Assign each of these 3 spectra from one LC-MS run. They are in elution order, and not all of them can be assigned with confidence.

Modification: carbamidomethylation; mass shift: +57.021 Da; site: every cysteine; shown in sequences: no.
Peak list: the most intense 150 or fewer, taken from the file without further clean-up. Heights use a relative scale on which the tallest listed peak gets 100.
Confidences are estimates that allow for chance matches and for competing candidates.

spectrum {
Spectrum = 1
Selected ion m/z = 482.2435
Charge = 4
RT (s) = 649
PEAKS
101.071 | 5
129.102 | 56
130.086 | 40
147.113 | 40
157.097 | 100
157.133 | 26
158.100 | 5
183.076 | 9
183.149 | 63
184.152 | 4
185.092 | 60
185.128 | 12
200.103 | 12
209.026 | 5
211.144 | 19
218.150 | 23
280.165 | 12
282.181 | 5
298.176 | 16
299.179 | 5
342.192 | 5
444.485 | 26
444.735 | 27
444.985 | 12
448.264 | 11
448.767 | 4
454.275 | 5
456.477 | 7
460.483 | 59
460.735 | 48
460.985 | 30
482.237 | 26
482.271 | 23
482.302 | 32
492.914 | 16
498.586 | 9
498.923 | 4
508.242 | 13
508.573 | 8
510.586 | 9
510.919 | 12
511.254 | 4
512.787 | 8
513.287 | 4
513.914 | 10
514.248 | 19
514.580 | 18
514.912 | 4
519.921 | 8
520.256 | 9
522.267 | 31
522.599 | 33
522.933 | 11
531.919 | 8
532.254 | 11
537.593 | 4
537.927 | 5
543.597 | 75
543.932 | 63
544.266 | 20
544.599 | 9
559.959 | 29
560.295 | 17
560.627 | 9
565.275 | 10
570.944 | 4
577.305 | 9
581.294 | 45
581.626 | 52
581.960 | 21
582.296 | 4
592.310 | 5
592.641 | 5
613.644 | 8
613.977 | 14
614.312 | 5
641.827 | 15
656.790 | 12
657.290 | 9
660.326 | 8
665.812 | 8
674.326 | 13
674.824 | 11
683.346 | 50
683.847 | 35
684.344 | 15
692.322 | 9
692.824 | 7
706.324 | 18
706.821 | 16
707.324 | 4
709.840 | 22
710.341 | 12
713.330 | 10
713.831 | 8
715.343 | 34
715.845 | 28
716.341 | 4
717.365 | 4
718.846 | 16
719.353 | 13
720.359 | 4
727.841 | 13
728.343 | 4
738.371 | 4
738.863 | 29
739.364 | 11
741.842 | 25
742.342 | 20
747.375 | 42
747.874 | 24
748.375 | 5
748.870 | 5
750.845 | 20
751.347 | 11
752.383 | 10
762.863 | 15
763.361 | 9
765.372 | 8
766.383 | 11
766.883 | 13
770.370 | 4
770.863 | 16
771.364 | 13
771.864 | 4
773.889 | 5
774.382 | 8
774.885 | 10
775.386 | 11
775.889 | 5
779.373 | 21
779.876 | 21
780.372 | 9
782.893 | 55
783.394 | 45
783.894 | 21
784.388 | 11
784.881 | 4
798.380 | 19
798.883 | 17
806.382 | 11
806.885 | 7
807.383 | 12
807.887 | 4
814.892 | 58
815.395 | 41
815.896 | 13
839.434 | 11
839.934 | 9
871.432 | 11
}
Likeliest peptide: SPLAQM[Oxidation]EEERREHVAK
Confidence: almost certain, 99%
Runners-up: none close
Calculated mass: 1924.9425 Da; Protein: Septin-7 (SEPTIN7, Q16181)
Peak assignments: 101.071 imm. Q; 129.102 y1-H2O; 130.086 y1-NH3; 147.113 y1; 157.097 a2; 158.100 a2 M+1; 185.092 b2; 218.150 y2; 280.165 b3-H2O; 282.181 internal PLA; 298.176 b3; 299.179 b3 M+1; 342.192 y8^3+; 448.264 y7^2+; 448.767 y7^2+ M+1; 454.275 y4; 460.483 y15^4+; 460.735 y15^4+ M+1; 460.985 y15^4+ M+2; 512.787 y8^2+; 513.287 y8^2+ M+1; 519.921 y12^3+; 520.256 y12^3+ M+1; 543.597 y13^3+; 543.932 y13^3+ M+1; 544.266 y13^3+ M+2; 544.599 y13^3+ M+3; 577.305 y9^2+; 581.294 y14^3+; 581.626 y14^3+ M+1; 581.960 y14^3+ M+2; 582.296 y14^3+ M+3; 613.644 y15^3+; 613.977 y15^3+ M+1; 614.312 y15^3+ M+2; 641.827 y10^2+; 683.346 y11-CH4SO^2+; 683.847 y11-CH4SO^2+ M+1; 684.344 y11-CH4SO^2+ M+2; 715.343 y11^2+; 715.845 y11^2+ M+1; 716.341 y11^2+ M+2; 727.841 b12-H2O^2+; 728.343 b12-H2O^2+ M+1; 747.375 y12-CH4SO^2+; 747.874 y12-CH4SO^2+ M+1; 748.375 y12-CH4SO^2+ M+2; 748.870 y12-CH4SO^2+ M+3; 770.370 y12-H2O^2+; 770.863 y12-NH3^2+; 771.364 y12-NH3^2+ M+1; 771.864 y12-NH3^2+ M+2; 779.373 y12^2+; 779.876 y12^2+ M+1; 780.372 y12^2+ M+2; 782.893 y13-CH4SO^2+; 783.394 y13-CH4SO^2+ M+1; 783.894 y13-CH4SO^2+ M+2; 806.382 y13-NH3^2+; 806.885 y13-NH3^2+ M+1; 807.383 y13-NH3^2+ M+2; 807.887 y13-NH3^2+ M+3; 814.892 y13^2+; 815.395 y13^2+ M+1; 815.896 y13^2+ M+2; 839.434 y14-CH4SO^2+; 839.934 y14-CH4SO^2+ M+1; 871.432 y14^2+

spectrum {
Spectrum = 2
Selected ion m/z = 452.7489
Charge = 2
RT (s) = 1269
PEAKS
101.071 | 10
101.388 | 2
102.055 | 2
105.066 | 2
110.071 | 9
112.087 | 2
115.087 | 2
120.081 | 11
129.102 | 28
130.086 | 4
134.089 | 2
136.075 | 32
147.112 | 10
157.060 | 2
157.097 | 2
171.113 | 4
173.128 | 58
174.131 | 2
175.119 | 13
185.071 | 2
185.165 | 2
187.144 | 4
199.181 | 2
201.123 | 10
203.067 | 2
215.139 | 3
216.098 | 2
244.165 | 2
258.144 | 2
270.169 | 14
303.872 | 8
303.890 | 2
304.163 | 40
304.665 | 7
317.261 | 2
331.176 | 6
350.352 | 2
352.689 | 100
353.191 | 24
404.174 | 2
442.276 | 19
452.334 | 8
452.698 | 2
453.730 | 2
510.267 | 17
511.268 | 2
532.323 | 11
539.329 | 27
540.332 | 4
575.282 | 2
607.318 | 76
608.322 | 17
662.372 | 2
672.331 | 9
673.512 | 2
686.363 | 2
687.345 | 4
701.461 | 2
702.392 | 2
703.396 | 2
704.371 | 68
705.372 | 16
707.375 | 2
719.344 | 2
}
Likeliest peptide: TVPPSFTR
Confidence: more likely than not, 70%
Runners-up: none close
Peak assignments: 112.087 imm. R-NH3; 120.081 imm. F; 173.128 a2; 174.131 a2 M+1; 175.119 y1; 201.123 b2; 304.163 y5^2+; 304.665 y5^2+ M+1; 352.689 y6^2+; 353.191 y6^2+ M+1; 510.267 y4; 511.268 y4 M+1; 607.318 y5; 608.322 y5 M+1; 686.363 y6-H2O; 687.345 y6-NH3; 704.371 y6; 705.372 y6 M+1

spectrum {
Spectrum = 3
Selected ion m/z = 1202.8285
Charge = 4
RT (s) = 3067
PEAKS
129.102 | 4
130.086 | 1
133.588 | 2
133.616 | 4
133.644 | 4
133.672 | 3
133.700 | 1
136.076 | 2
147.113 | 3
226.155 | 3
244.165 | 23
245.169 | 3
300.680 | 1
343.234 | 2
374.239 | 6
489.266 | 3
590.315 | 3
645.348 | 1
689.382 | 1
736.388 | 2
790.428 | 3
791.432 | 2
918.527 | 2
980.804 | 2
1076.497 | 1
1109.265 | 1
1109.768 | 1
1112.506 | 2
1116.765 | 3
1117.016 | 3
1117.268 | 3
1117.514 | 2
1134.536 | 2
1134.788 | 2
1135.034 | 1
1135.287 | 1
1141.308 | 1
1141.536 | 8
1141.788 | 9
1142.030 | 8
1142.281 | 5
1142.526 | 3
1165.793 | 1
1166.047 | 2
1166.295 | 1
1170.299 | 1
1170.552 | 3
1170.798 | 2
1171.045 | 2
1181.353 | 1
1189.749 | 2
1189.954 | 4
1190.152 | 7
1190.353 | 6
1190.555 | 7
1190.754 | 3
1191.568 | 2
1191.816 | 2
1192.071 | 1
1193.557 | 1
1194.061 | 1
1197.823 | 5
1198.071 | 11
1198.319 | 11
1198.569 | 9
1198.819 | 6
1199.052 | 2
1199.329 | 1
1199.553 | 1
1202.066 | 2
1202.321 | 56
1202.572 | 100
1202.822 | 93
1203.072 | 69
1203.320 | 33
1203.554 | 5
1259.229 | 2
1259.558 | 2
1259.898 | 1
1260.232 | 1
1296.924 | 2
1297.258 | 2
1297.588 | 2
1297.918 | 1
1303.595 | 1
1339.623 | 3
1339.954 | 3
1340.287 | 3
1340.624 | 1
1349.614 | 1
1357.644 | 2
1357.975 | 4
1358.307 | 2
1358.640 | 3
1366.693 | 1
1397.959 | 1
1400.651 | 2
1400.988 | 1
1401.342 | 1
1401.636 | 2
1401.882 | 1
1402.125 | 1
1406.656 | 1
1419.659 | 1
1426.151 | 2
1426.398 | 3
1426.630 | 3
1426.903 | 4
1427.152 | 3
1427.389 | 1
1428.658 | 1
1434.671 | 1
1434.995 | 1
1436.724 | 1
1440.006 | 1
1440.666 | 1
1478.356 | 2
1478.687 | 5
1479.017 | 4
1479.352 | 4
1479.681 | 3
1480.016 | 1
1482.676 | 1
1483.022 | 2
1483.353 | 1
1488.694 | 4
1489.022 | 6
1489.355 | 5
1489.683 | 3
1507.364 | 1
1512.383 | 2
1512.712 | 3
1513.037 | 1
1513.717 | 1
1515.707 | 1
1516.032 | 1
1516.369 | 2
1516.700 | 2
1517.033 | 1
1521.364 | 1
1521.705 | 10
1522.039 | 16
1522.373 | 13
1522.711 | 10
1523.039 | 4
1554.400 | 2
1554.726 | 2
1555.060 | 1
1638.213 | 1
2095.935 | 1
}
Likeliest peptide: unassigned

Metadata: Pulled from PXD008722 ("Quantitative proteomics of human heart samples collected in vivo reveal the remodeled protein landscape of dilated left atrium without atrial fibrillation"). Sample organism: Homo sapiens. The sample: material: right atrium biopsy; clinical group: mitral valve regurgitation; fraction: 8. The peptides result from digestion with trypsin. Instrument: Q Exactive; fragmentation: HCD.